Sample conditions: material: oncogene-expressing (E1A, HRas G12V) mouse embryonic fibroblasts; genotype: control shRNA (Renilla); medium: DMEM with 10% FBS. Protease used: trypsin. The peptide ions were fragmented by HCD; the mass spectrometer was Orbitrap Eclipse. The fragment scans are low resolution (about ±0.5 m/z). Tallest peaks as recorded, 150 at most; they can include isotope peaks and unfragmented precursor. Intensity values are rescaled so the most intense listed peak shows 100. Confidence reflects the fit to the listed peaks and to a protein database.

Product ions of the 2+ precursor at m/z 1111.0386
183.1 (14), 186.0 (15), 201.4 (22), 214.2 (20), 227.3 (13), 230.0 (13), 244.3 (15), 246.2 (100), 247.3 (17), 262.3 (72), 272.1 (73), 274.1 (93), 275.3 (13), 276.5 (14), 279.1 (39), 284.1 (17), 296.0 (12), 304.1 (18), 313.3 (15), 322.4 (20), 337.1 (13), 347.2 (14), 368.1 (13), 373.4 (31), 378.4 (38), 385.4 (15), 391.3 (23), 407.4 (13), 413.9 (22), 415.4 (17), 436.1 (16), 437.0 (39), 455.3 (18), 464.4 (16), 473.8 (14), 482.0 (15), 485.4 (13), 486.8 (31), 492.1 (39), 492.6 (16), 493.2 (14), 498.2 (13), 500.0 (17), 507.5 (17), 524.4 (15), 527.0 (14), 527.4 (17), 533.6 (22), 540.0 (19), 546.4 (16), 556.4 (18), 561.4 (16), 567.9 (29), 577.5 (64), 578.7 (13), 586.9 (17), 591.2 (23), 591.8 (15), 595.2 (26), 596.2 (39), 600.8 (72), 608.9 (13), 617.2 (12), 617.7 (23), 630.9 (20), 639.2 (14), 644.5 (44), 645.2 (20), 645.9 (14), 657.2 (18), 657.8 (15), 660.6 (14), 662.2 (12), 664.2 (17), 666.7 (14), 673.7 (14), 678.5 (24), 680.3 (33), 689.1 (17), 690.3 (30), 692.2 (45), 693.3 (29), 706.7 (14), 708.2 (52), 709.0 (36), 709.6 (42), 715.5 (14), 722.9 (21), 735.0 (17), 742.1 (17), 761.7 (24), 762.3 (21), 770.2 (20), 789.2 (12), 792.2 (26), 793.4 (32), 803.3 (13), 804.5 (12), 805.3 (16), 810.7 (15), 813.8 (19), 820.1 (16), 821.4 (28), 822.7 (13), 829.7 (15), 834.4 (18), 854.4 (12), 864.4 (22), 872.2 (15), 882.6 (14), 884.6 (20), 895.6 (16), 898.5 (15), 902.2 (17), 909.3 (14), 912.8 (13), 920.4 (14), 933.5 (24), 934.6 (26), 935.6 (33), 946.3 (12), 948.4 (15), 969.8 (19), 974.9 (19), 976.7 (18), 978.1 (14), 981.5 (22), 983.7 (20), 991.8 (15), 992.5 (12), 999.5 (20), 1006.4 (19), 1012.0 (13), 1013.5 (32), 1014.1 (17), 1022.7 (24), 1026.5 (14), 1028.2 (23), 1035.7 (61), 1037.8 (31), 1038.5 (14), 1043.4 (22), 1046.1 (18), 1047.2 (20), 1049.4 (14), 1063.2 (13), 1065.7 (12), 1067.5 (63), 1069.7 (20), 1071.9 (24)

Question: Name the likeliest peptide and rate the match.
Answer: C(cam)IYSALILHDDEVTVTEDK
Assignment confidence: 99%
Runners-up: none

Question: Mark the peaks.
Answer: 262.3 y2 | 492.1 y4 | 591.2 y5 | 692.2 y6 | 920.4 y8 | 644.5 y11++ | 274.1 b2 | 437.0 b3 | 595.2 b5 | 708.2 b6 | 821.4 b7 | 690.3 b6-H2O | 803.3 b7-H2O | 246.2 a2

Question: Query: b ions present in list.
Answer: b2, b3, b5, b6 and b7.

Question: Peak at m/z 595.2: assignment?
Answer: The peak at m/z 595.2 comes from b5, that is, the first 5 residues (CIYSA), charge 1+.

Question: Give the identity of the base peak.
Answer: The annotation at m/z 246.2 is a2, which stands for the first 2 residues (CI), charge 1+, minus CO.